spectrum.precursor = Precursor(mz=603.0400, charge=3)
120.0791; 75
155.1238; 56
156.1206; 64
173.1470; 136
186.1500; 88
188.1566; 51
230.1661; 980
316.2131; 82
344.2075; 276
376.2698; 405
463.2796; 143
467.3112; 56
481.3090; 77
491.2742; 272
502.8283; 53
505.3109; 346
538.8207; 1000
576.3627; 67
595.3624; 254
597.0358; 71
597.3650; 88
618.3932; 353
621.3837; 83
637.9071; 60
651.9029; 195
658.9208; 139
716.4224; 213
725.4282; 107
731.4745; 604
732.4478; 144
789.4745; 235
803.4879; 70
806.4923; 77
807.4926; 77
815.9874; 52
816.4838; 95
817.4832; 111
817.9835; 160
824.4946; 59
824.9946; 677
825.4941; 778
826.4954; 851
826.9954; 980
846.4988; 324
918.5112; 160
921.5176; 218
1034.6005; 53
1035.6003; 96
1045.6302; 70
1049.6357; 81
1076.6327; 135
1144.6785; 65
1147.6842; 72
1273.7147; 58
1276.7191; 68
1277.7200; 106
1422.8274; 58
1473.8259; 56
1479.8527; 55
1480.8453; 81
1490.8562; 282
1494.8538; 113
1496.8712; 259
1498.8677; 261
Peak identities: 376.2698 = y1; 505.3109 = y2; 618.3932 = y3; 731.4745 = y4; 846.4988 = y5; 658.9208 = y7++; 732.4478 = y8++; 344.2075 = b1; 491.2742 = b2; 481.3090 = b4++; 1076.6327 = b5; 538.8207 = b5++; 595.3624 = b6++; 651.9029 = b7++; 716.4224 = b8++; 316.2131 = a1; 463.2796 = a2; 576.3627 = a3; 597.0358 = precursor-H2O+++; 597.3650 = precursor-NH3+++; 120.0791 = imm(F); 230.1661 = whole tag
Match: (tmt)-NFLK(tmt)DLLEK(tmt)
ID confidence: 99%
Elemental formula: C76[13C]12H146N15[15N]3O21
Theoretical neutral mass: 1806.1224 Da
Mass error: -13.4 ppm
Explained intensity: 46%
Protein match: Calbindin (Calb1, P12658)
Taxon: Mus musculus
Observed mass: 1806.098 Da
Residues the ladder does not order: L3-K4

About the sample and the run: Sample source (organism): Mus musculus. Enzyme: trypsin. MS/MS on Orbitrap Exploris 240, fragmentation by HCD.